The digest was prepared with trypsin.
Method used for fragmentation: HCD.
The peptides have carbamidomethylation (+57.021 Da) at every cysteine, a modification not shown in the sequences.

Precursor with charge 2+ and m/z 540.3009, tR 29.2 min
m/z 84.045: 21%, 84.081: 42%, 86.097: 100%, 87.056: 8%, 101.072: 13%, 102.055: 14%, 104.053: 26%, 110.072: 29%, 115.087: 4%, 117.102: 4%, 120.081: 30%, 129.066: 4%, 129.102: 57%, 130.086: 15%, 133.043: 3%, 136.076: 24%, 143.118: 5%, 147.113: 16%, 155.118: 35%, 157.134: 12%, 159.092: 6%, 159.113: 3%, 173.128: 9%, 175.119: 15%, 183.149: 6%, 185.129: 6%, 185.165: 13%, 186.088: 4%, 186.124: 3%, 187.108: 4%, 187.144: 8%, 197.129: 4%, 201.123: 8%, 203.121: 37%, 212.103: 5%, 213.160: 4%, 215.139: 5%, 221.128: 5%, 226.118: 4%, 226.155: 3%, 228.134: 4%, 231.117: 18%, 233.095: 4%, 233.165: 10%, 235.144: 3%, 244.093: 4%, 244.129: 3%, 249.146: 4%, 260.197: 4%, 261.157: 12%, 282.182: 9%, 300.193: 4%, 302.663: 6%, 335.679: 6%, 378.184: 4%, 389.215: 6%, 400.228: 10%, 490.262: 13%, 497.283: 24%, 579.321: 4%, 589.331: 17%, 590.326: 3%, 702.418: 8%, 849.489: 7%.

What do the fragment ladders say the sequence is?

Converting the precursor at m/z 540.3009 (2+) to neutral mass gives 1078.587 Da.

y ions, from the C-terminus, starting at water plus a proton (19.018):
y1 147.113: +128.095 = K
y2 261.157: +114.044 = N
y? 389.215: +128.058 = a gap consistent with Q, or A + G
y? 490.262: +101.047 = T
y? 589.331: +99.069 = V
y? 702.418: +113.087 = L/I
y? 849.489: +147.071 = F
Spacing between the final y ion and MH+: 230.11 = a gap consistent with E + T, or M + V

Start at 1.007 (a proton) and follow the b series from the N-terminus:
b2 231.117: +230.110 = a gap consistent with E + T, or M + V
b3 378.184: +147.067 = F

Together the steps give {230.110}FLVT{128.058}NK, with each open stretch written as its mass. Read L as L or I.

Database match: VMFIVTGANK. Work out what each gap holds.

Gap 230.110 -> VM (230.109)
Gap 128.058 -> GA (128.059)
Calculated mass 1078.585 Da; observed 1078.587 Da.

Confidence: very strong
What each peak is: immonium K-NH3 (84.081), immonium L/I (86.097), immonium N (87.056), immonium M (104.053), immonium F (120.081), y1-H2O (129.102), y1-NH3 (130.086), y1 (147.113), a2 (203.121), b2 (231.117), y2-NH3 (244.129), y2 (261.157), b3 (378.184), y4 (389.215), y5 (490.262), y6 (589.331), y7 (702.418), y8 (849.489)